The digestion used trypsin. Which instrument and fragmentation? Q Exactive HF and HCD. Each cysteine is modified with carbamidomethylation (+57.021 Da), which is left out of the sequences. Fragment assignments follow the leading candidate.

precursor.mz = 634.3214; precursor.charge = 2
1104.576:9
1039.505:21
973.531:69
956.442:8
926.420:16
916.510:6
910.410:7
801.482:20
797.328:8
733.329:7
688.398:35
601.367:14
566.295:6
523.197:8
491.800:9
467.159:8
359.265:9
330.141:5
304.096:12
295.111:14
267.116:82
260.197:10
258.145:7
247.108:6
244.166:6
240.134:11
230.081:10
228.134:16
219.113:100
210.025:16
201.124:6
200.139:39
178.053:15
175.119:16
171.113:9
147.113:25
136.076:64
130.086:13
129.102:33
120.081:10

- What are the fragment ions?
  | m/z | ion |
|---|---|
| 267.116 | a2 |
| 973.531 | y10 |
| 136.076 | immonium Y |
| 200.139 | internal QV-28 |
| 688.398 | y7 |
| 129.102 | y1-18 |
| 147.113 | y1 |
| 801.482 | y8 |
| 228.134 | internal QV |
| 601.367 | y6 |
| 295.111 | b2 |
| 130.086 | y1-17 |
| 304.096 | internal MGD |
| 240.134 | internal LSG-18 |
| 260.197 | y2 |
| 1104.576 | y11 |
| 359.265 | y3 |
| 467.159 | b4 |
| 258.145 | internal LSG |
| 201.124 | internal LS |
| 916.510 | y9 |
| 330.141 | internal SGGQ |

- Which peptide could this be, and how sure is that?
  YMGDLSGGQVLK
ID confidence: very high, 99%

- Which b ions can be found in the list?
  b2 and b4.

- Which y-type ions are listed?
  y1, y2, y3, y6, y7, y8, y9, y10 and y11.